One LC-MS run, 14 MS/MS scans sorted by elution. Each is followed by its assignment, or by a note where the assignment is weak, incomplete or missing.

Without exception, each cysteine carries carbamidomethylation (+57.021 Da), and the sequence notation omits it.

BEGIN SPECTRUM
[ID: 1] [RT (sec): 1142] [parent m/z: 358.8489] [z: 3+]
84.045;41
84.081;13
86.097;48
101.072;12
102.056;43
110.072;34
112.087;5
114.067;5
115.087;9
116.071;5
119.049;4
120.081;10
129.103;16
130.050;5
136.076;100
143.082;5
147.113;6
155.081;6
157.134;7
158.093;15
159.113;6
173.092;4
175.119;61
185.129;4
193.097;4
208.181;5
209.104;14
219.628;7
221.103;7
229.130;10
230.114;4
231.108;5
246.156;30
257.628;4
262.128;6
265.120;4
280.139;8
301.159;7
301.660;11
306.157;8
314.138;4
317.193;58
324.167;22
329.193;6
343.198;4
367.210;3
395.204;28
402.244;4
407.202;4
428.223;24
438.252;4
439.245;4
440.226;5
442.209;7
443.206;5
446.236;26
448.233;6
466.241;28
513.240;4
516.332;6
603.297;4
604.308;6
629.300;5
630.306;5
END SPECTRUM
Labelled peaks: 175.119 -> y1 | 246.156 -> y2 | 317.193 -> y3 | 446.236 -> y4 | 324.167 -> b3 | 395.204 -> b4 | 466.241 -> b5 | 629.300 -> b6 | 158.093 -> y1-NH3 | 229.130 -> y2-NH3 | 428.223 -> y4-H2O | 306.157 -> b3-H2O | 448.233 -> b5-H2O | 159.113 -> a2 | 367.210 -> a4 | 115.087 -> internal AA-CO | 143.082 -> internal AA | 209.104 -> internal HA | 280.139 -> internal HAA | 443.206 -> internal HAAY | 84.045 -> E-H2O immonium | 102.056 -> E immonium | 110.072 -> H immonium | 112.087 -> R-NH3 immonium | 136.076 -> Y immonium
Call: SVHAAYEAAR, high, 99%
PTMs: none
Molecular formula: C46H71N15O15
Intensity explained: 69%
Bonds covered: 7 of 9

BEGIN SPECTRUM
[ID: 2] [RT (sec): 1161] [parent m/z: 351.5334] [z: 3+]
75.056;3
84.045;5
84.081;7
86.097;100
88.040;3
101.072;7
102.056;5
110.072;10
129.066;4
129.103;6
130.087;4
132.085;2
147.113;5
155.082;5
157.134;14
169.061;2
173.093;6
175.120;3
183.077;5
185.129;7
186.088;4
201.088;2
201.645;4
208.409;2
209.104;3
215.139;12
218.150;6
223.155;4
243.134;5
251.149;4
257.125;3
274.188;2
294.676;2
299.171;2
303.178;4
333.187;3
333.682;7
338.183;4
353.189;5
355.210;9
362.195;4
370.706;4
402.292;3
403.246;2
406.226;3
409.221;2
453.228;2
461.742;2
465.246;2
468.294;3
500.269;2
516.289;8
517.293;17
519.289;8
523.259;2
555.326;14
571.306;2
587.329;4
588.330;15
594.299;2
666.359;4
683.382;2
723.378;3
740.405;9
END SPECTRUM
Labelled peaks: 147.113 -> y1 | 201.645 -> y3++ | 294.676 -> y5++ | 251.149 -> b2 | 465.246 -> b4 | 129.103 -> y1-H2O | 130.087 -> y1-NH3 | 223.155 -> a2 | 84.081 -> K-NH3 immonium | 86.097 -> L/I immonium | 88.040 -> D immonium | 110.072 -> H immonium
Call: HIVDADVRK, low, 45%
Probable co-eluting peptide: IEAGQSLHAK [z=3] - 218.150 -> y2 | 243.134 -> b2 | 355.210 -> y3 | 468.294 -> y4 | 555.326 -> y5 | 683.382 -> y6 | 740.405 -> y7

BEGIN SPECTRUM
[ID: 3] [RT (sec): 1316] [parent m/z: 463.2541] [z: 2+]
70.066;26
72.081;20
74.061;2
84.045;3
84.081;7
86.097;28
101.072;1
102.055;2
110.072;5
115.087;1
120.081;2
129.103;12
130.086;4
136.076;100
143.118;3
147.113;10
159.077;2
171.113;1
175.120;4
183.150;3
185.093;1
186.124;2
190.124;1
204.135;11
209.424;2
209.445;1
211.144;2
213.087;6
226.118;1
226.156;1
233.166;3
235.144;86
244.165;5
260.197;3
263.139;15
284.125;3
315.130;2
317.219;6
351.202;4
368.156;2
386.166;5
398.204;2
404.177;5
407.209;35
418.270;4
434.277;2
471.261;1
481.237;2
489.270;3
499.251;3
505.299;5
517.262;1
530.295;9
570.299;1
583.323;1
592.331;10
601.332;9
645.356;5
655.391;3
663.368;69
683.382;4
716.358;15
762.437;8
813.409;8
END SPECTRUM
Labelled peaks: 147.113 -> y1 | 260.197 -> y2 | 317.219 -> y3 | 418.270 -> y4 | 505.299 -> y5 | 592.331 -> y6 | 663.368 -> y7 | 762.437 -> y8 | 263.139 -> b2 | 129.103 -> y1-H2O | 130.086 -> y1-NH3 | 645.356 -> y7-H2O | 235.144 -> a2 | 143.118 -> internal VA-CO | 159.077 -> internal AS | 171.113 -> internal VA | 72.081 -> V immonium | 74.061 -> T immonium | 84.081 -> K-NH3 immonium | 86.097 -> L/I immonium | 136.076 -> Y immonium
Call: YVASSTGIK, high, 99%
PTMs: none
Molecular formula: C41H68N10O14
Intensity explained: 66%
Bonds covered: 8 of 8
Probable co-eluting peptide: LPDAPQGTK [z=2] - 211.144 -> b2 | 530.295 -> y5 | 601.332 -> y6 | 716.358 -> y7 | 813.409 -> y8

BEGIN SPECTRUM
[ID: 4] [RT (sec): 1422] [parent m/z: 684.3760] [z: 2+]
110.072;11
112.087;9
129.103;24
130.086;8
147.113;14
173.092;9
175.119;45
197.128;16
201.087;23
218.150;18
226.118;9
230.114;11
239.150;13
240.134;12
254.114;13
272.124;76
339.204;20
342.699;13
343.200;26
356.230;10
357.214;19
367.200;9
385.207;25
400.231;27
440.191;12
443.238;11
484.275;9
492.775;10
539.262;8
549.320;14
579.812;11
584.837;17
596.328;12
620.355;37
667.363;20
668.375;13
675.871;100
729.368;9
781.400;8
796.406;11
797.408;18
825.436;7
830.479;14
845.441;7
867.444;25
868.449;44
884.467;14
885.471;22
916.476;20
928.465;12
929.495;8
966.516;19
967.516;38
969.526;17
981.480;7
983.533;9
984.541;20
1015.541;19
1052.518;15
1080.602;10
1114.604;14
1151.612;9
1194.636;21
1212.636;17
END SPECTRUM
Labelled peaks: 175.119 -> y1 | 400.231 -> y3 | 342.699 -> y6++ | 884.467 -> y8 | 983.533 -> y9 | 201.087 -> b2 | 272.124 -> b3 | 385.207 -> b4 | 484.275 -> b5 | 596.328 -> y5-NH3 | 667.363 -> y6-NH3 | 796.406 -> y7-NH3 | 867.444 -> y8-NH3 | 966.516 -> y9-NH3 | 254.114 -> b3-H2O | 367.200 -> b4-H2O | 173.092 -> a2 | 357.214 -> a4 | 112.087 -> R-NH3 immonium
Call: EAAIVAEAGRPQR, high, 99%
PTMs: none
Molecular formula: C57H98N20O19
Intensity explained: 33%
Bonds covered: 7 of 12

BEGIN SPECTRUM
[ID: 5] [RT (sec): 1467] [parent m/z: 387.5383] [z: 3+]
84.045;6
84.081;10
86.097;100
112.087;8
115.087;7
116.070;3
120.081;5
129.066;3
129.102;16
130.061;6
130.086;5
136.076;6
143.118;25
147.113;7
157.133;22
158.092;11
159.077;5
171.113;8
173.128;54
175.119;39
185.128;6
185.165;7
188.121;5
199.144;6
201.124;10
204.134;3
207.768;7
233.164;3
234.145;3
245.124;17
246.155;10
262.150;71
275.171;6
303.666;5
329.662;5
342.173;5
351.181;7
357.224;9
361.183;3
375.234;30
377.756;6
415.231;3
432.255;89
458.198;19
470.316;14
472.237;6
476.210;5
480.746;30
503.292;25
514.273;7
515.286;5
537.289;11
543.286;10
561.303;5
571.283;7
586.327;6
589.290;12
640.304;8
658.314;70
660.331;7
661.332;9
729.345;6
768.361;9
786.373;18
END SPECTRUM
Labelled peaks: 175.119 -> y1 | 262.150 -> y2 | 375.234 -> y3 | 188.121 -> y3++ | 432.255 -> y4 | 503.292 -> y5 | 480.746 -> y9++ | 537.289 -> y10++ | 201.124 -> b2 | 357.224 -> b3 | 543.286 -> b5 | 658.314 -> b6 | 329.662 -> b6++ | 729.345 -> b7 | 786.373 -> b8 | 158.092 -> y1-NH3 | 245.124 -> y2-NH3 | 415.231 -> y4-NH3 | 472.237 -> y9-NH3++ | 640.304 -> b6-H2O | 768.361 -> b8-H2O | 173.128 -> a2 | 129.066 -> internal AG | 143.118 -> internal GL-CO | 171.113 -> internal GL | 458.198 -> internal REGD | 84.045 -> E-H2O immonium | 86.097 -> L/I immonium | 112.087 -> R-NH3 immonium
Call: SLREGDAGLSR, high, 99%
PTMs: none
Molecular formula: C46H81N17O18
Intensity explained: 74%
Bonds covered: 9 of 10

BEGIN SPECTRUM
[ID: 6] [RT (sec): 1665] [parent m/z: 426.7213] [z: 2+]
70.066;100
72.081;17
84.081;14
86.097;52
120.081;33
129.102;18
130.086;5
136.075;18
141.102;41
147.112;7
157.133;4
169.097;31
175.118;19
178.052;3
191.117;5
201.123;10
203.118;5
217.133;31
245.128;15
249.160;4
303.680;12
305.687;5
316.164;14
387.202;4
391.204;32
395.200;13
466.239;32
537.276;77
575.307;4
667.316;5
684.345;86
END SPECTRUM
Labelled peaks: 175.118 -> y1 | 395.200 -> y3 | 466.239 -> y4 | 537.276 -> y5 | 684.345 -> y6 | 391.204 -> y7++ | 169.097 -> b2 | 316.164 -> b3 | 387.202 -> b4 | 667.316 -> y6-NH3 | 141.102 -> a2 | 217.133 -> internal PF-CO | 245.128 -> internal PF | 70.066 -> P immonium | 120.081 -> F immonium | 136.075 -> Y immonium
Call: APFAAGYR, high, 99%
PTMs: none
Molecular formula: C40H57N11O10
Intensity explained: 77%
Bonds covered: 6 of 7

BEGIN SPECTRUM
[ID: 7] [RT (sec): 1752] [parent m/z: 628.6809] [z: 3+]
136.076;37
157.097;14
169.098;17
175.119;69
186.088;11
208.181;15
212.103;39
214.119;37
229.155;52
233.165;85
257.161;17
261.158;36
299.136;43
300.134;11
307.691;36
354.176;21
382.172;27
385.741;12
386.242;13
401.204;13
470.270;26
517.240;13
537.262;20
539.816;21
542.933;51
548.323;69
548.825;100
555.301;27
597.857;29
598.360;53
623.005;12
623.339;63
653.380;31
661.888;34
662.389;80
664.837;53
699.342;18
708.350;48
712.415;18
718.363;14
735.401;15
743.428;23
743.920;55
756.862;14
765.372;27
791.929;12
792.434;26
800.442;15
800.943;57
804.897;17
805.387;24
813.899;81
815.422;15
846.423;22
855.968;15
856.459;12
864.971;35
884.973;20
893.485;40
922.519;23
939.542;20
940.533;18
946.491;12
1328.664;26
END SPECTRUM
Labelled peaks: -
Call: no reliable match

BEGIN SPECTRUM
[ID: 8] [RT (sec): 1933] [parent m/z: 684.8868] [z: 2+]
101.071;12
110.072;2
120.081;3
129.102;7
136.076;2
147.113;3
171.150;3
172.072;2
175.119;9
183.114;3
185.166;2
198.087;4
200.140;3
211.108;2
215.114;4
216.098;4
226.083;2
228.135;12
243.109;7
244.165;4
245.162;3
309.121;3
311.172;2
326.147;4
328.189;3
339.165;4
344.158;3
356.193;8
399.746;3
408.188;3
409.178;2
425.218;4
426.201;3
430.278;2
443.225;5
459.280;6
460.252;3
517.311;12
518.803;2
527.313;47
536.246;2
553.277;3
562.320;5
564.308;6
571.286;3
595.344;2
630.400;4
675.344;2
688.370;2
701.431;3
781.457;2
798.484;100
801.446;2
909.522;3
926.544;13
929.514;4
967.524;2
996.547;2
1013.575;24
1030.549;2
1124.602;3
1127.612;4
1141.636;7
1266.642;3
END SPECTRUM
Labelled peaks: 175.119 -> y1 | 430.278 -> y4 | 517.311 -> y5 | 630.400 -> y6 | 701.431 -> y7 | 798.484 -> y8 | 399.746 -> y8++ | 926.544 -> y9 | 1013.575 -> y10 | 1141.636 -> y11 | 228.135 -> b2 | 356.193 -> b3 | 443.225 -> b4 | 571.286 -> b5 | 781.457 -> y8-NH3 | 909.522 -> y9-NH3 | 996.547 -> y10-NH3 | 1124.602 -> y11-NH3 | 562.320 -> y11-H2O++ | 211.108 -> b2-NH3 | 339.165 -> b3-NH3 | 425.218 -> b4-H2O | 426.201 -> b4-NH3 | 553.277 -> b5-H2O | 200.140 -> a2 | 198.087 -> internal QS-H2O | 215.114 -> internal NQ-CO | 216.098 -> internal QS | 243.109 -> internal NQ | 326.147 -> internal QSQ-H2O | 344.158 -> internal QSQ | 101.071 -> Q immonium
Call: LNQSQPAISAALR, high, 99%
PTMs: none
Molecular formula: C58H101N19O19
Intensity explained: 67%
Bonds covered: 9 of 12

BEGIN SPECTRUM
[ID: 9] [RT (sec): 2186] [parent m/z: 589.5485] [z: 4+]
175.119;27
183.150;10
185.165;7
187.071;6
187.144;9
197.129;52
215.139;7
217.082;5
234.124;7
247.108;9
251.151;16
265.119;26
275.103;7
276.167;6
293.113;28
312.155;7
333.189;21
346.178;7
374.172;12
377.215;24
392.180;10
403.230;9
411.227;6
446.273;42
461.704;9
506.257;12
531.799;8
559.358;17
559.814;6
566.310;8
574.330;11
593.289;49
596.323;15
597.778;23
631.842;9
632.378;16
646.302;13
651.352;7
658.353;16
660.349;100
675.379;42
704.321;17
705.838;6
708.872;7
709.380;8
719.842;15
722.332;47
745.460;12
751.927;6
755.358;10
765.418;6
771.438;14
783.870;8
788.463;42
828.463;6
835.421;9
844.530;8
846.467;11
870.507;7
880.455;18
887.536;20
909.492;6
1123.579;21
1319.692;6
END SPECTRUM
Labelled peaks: 175.119 -> y1 | 333.189 -> y3 | 446.273 -> y4 | 559.358 -> y5 | 846.467 -> y8 | 251.151 -> b2 | 597.778 -> b11++ | 646.302 -> b12++ | 719.842 -> b13++ | 755.358 -> b14++ | 783.870 -> b15++ | 771.438 -> y7-H2O | 828.463 -> y8-H2O | 374.172 -> internal EPF
Call: LHDGQEAGRTEPFAGETLLSAR, fairly high, 90%
PTMs: none
Molecular formula: C100H159N31O35
Intensity explained: 23%
Bonds covered: 10 of 21

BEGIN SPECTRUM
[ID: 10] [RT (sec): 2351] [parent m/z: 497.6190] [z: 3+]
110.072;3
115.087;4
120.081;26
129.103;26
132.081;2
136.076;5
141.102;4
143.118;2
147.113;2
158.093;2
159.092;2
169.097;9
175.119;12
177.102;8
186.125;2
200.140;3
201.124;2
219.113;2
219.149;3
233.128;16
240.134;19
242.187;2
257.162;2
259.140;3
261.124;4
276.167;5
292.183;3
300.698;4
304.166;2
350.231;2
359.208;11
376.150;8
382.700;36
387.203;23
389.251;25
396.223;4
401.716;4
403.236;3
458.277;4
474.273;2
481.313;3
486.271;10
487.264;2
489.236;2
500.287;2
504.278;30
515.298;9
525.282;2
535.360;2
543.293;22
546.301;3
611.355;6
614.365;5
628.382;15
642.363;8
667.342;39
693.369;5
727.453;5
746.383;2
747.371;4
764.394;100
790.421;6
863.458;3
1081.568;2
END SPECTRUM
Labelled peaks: 175.119 -> y1 | 276.167 -> y2 | 389.251 -> y3 | 504.278 -> y4 | 667.342 -> y5 | 764.394 -> y6 | 382.700 -> y6++ | 863.458 -> y7 | 1081.568 -> y9 | 242.187 -> b2 | 481.313 -> b5 | 628.382 -> b6 | 727.453 -> b7 | 158.093 -> y1-NH3 | 259.140 -> y2-NH3 | 186.125 -> y3-H2O++ | 486.271 -> y4-H2O | 746.383 -> y6-H2O | 747.371 -> y6-NH3 | 611.355 -> b6-NH3 | 543.293 -> b10-NH3++ | 141.102 -> internal PA-CO | 169.097 -> internal PA | 219.113 -> internal AF | 233.128 -> internal PY-CO | 240.134 -> internal PAA | 261.124 -> internal PY | 376.150 -> internal PYD | 387.203 -> internal PAAF | 489.236 -> internal PYDL | 120.081 -> F immonium | 136.076 -> Y immonium
Call: IKPAAFVPYDLTR, high, 98%
PTMs: none
Molecular formula: C71H111N17O18
Intensity explained: 76%
Bonds covered: 10 of 12

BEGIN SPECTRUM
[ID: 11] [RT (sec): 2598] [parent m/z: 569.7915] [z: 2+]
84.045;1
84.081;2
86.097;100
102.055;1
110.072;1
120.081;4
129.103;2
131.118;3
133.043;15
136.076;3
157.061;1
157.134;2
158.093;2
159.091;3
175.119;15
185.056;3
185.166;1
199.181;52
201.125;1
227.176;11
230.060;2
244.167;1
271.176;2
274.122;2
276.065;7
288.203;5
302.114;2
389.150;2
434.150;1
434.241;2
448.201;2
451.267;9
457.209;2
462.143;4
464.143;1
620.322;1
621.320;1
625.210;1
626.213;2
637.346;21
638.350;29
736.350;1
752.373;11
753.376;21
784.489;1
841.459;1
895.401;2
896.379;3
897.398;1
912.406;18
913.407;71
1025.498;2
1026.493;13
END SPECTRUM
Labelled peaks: 175.119 -> y1 | 288.203 -> y2 | 451.267 -> y3 | 637.346 -> y4 | 752.373 -> y5 | 912.406 -> y6 | 1025.498 -> y7 | 227.176 -> b2 | 158.093 -> y1-NH3 | 271.176 -> y2-NH3 | 434.241 -> y3-NH3 | 620.322 -> y4-NH3 | 199.181 -> a2 | 274.122 -> internal LC | 276.065 -> internal CD | 302.114 -> internal DW | 389.150 -> internal LCD | 462.143 -> internal CDW | 625.210 -> internal CDWY | 86.097 -> L/I immonium | 133.043 -> C(cam) immonium | 136.076 -> Y immonium | 159.091 -> W immonium
Call: LLCDWYLR, high, 99%
PTMs: only the fixed ones
Molecular formula: C53H79N13O13S
Intensity explained: 62%
Bonds covered: 7 of 7

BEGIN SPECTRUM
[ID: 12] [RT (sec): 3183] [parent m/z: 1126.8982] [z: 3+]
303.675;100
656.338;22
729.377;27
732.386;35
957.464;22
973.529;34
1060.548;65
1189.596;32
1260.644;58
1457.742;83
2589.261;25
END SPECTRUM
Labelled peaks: 732.386 -> y7 | 973.529 -> y9 | 1060.548 -> y10 | 1189.596 -> y11 | 1260.644 -> y12 | 656.338 -> b6 | 957.464 -> b9
Call: SQLQQAGMLVESLSSASTTAQAESLQTGQDALK, low, 60%

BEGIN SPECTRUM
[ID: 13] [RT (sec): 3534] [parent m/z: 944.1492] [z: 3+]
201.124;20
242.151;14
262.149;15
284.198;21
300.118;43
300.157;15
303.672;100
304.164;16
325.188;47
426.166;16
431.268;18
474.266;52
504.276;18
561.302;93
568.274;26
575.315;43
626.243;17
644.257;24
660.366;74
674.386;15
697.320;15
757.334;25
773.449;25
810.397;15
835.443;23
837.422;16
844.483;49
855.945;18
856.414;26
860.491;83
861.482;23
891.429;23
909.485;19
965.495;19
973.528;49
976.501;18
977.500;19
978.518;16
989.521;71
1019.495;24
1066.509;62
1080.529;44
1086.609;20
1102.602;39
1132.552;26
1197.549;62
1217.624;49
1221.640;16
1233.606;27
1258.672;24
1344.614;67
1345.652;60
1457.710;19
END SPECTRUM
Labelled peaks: 304.164 -> y2 | 474.266 -> y4 | 561.302 -> y5 | 660.366 -> y6 | 773.449 -> y7 | 860.491 -> y8 | 989.521 -> y9 | 1102.602 -> y10 | 1217.624 -> y11 | 835.443 -> y16++ | 644.257 -> b7 | 757.334 -> b8 | 856.414 -> b9 | 426.166 -> b5-H2O | 626.243 -> b7-H2O | 300.157 -> internal ADL | 325.188 -> internal PLN | 568.274 -> internal PLNGAD
Call: EGAADAEIVSAFPLNGADLESLVSGLER, fairly high, 90%
PTMs: none
Molecular formula: C122H196N32O45
Intensity explained: 41%
Bonds covered: 13 of 27

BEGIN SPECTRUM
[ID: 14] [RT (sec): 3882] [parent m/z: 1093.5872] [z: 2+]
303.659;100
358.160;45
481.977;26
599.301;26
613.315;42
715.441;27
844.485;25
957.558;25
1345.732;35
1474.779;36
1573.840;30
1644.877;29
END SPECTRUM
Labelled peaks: 715.441 -> y6 | 844.485 -> y7 | 957.558 -> y8 | 1345.732 -> y12 | 1474.779 -> y13 | 1573.840 -> y14 | 1644.877 -> y15 | 358.160 -> b3 | 613.315 -> b6
Call: EDILAAVEGMTVLELNELVK, fairly high, 90%
PTMs: none
Molecular formula: C96H164N22O33S
Intensity explained: 66%
Bonds covered: 8 of 19

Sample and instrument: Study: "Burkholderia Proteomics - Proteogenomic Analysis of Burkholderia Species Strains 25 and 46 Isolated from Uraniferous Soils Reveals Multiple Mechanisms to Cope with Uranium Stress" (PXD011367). The sample was obtained from Burkholderia sp. H5.7(2011). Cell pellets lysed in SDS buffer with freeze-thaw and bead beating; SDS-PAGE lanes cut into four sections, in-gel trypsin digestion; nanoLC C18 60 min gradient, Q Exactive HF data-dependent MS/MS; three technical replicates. Enzyme used for proteolysis: trypsin.